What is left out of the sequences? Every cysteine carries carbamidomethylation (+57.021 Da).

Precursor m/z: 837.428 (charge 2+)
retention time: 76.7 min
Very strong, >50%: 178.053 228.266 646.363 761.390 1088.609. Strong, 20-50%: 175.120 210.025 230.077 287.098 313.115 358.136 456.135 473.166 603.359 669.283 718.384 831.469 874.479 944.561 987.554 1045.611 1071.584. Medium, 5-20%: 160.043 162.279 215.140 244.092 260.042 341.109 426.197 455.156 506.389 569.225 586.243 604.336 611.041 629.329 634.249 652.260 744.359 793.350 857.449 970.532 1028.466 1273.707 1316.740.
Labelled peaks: y1 at 175.120; internal IT at 215.140; b2 at 230.077; internal GAD at 244.092; b3 at 287.098; b4-NH3 at 341.109; b4 at 358.136; b5-H2O at 455.156; b5-NH3 at 456.135; b5 at 473.166; b6-NH3 at 569.225; b6 at 586.243; y6-NH3 at 629.329; y6 at 646.363; b7-H2O at 669.283; y7-NH3 at 744.359; y7 at 761.390; y8-NH3 at 857.449; y8 at 874.479; y9-NH3 at 970.532; y9 at 987.554; y10-NH3 at 1071.584; y10 at 1088.609
Peptide: DNGADITLIDGGSVK[Carbamyl]R (0.85)
Modifications: carbamylation on K15
Formula: C68H116N22O27
Bonds covered: 10 of 15

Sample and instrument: In terms of species, the sample is from Temnothorax nylanderi. Haemolymph in ammonium bicarbonate, reduced (DTT), alkylated (iodoacetamide), LysC/trypsin digested, C18 StageTip; nanoLC 50 cm C18, 90 min gradient, Orbitrap Exploris 480 Top20 DDA with HCD. Cleavage enzyme: trypsin. Peptide fragmentation: HCD.